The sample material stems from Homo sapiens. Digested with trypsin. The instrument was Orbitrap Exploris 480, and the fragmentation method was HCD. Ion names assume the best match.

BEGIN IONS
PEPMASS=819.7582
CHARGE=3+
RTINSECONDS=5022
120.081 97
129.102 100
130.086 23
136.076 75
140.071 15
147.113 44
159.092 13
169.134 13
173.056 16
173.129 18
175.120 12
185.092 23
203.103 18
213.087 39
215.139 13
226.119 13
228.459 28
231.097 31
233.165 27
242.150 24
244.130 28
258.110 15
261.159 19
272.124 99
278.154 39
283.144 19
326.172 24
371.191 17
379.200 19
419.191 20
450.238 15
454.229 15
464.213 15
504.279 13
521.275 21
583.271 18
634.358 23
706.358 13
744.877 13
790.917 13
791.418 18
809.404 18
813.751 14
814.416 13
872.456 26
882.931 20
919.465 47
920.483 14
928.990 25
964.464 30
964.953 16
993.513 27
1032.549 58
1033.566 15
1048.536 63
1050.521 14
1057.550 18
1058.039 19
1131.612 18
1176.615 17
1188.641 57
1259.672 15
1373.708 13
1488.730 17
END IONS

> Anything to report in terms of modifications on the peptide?
No, none.

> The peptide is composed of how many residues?
The peptide is 21 residues long.

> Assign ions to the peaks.
147.113 is y1 +K, 278.154 is y2 +M, 379.200 is y3 +T, 450.238 is y4 +A, 521.275 is y5 +A, 634.358 is y6 +L, 1048.536 is y10, 1176.615 is y11 +K, 790.917 is y14²⁺ +KEF, 872.456 is y15²⁺ +Y, 928.990 is y16²⁺ +L, 993.513 is y17²⁺ +E, 1057.550 is y18²⁺ +Q, 231.097 is b2 +ET, 129.102 is y1-H2O, 130.086 is y1-NH3, 920.483 is y16-NH3²⁺, 213.087 is b2-H2O, 326.172 is b3-H2O, 454.229 is b4-H2O, 583.271 is b5-H2O, 203.103 is a2, 813.751 is precursor-H2O³⁺, 215.139 is internal TL, 226.119 is internal AAT-H2O, 242.150 is internal LQ, 244.130 is internal AAT, 258.110 is internal QE, 371.191 is internal LQE, 120.081 is imm F, 136.076 is imm Y, 791.418 is y14²⁺ M+1

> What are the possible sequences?
ETLQELYKEFKGDEILAATMK
Match confidence: almost certain
Another precursor seems to contribute: DGVFLYFEDNAGVIVNNKGEMK [z=3] - 173.056 is b2, 272.124 is b3, 419.191 is b4, 706.358 is y6, 919.465 is y8, 1032.549 is y9, 1131.612 is y10, 1188.641 is y11, 1259.672 is y12